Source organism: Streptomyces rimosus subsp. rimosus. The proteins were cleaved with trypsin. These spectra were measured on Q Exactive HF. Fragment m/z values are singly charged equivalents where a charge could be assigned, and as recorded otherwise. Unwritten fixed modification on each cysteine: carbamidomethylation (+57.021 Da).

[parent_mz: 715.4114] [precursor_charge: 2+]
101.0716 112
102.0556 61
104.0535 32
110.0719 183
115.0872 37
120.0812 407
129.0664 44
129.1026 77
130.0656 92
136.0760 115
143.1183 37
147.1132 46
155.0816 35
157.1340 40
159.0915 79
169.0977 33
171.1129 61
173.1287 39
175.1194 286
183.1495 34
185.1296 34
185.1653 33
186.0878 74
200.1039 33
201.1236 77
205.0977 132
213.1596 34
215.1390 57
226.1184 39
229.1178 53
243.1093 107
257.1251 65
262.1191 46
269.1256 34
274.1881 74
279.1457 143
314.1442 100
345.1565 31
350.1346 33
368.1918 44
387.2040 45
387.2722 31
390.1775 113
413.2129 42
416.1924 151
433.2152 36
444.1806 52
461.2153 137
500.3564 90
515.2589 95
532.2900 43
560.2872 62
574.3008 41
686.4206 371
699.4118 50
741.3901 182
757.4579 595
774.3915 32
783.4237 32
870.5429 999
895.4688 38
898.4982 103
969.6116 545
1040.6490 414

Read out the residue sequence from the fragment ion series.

Since the precursor at m/z 715.4114 has charge 2+, its neutral mass is 1428.808 Da.

The y-ion series, read from the C-terminus, with a start of 19.018 (water plus a proton):
y1 175.1194: +156.1016 = R
y2 274.1881: +99.0687 = V
y3 387.2722: +113.0841 = L/I
y4 500.3564: +113.0842 = L/I
y? 686.4206: +186.0642 = a gap (could be W, or A + D, or E + G, in either order)
y? 757.4579: +71.0373 = A
y? 870.5429: +113.0850 = L/I
y? 969.6116: +99.0687 = V
y? 1040.6490: +71.0374 = A
Between the last y ion and the whole peptide (MH+): 389.17 = residues not identified by this step

Stepping through the b ions from the N-terminus, beginning from a proton (1.007):
b2 205.0977: +204.0904 = a gap (could be F + G, in either order)
b3 262.1191: +57.0214 = G
b4 390.1775: +128.0584 = Q
b5 461.2153: +71.0378 = A
b6 560.2872: +99.0719 = V

Partial sequence: (204.0904 Da)GQAVLA(186.0642 Da)LLVR. L stands for leucine or isoleucine, which have the same mass.

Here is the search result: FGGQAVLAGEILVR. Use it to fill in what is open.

Gap 204.0904 -> FG (204.090)
Gap 186.0642 -> GE (186.064)
Peptide mass: 1428.809 Da (calculated).

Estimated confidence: 0.99
Annotation:
ion	m/z
imm Q	101.07
imm E	102.06
imm F	120.08
internal AG	129.07
internal AV-CO	143.12
internal LA-CO	157.13
internal AV	171.11
y1	175.12
internal LA	185.13
internal VL-CO	185.17
internal GQ	186.09
internal QA	200.10
b2	205.10
internal VL	213.16
internal GGQ	243.11
internal GQA	257.13
b3	262.12
y2	274.19
internal GGQA	314.14
y3	387.27
b4	390.18
b5	461.22
y4	500.36
a6	532.29
b6	560.29
y6	686.42
y7	757.46
b9-H2O	783.42
y8	870.54
y9	969.61
y10	1040.65